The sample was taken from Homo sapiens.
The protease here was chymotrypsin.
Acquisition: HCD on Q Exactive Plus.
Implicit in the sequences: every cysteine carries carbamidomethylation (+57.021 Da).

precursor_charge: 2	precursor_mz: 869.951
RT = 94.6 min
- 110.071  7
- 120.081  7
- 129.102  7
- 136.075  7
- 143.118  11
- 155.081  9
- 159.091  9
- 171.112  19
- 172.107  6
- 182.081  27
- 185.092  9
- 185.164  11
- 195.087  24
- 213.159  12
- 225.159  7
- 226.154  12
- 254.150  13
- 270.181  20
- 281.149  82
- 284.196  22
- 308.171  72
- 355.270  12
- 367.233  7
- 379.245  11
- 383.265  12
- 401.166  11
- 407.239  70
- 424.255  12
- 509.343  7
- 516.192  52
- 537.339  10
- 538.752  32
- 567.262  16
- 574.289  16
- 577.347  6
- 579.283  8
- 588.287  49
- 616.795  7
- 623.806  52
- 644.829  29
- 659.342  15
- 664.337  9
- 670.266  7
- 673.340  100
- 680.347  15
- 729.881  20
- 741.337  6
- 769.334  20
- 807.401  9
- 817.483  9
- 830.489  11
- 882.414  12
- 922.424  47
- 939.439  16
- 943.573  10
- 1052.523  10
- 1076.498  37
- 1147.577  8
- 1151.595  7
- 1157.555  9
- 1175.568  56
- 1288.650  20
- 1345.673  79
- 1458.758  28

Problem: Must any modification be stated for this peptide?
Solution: The answer is no.

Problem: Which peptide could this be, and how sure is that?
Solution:
1) GHLVPSSEDPGVLGIVY - 99%

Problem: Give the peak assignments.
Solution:
  110.071 immonium H
  136.075 immonium Y
  143.118 internal-LG-CO
  155.081 internal-PG
  171.112 internal-LG
  182.081 y1+
  185.092 internal-PS
  185.164 internal-LV-CO
  195.087 b2+
  213.159 internal-LV
  254.150 internal-PGV
  270.181 internal-GVL
  281.149 y2+
  284.196 internal-LGI
  308.171 b3+
  367.233 internal-PGVL
  379.245 a4+
  383.265 internal-VLGI
  401.166 internal-PSSE
  407.239 b4+
  424.255 internal-PGVLG
  516.192 internal-PSSED
  537.339 internal-PGVLGI
  538.752 b11++
  579.283 b12-H2O++
  588.287 b12++
  644.829 b13++
  664.337 b14-H2O++
  673.340 b14++
  729.881 b15++
  807.401 b8+
  817.483 y8+
  922.424 b9+
  1076.498 b11+
  1147.577 a12+
  1157.555 b12-H2O+
  1175.568 b12+
  1288.650 b13+
  1345.673 b14+
  1458.758 b15+

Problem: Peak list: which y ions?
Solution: y1, y2 and y8.

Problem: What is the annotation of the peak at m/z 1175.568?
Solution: Peak at m/z 1175.568, assigned b12+: the first 12 residues (GHLVPSSEDPGV), charge 1+.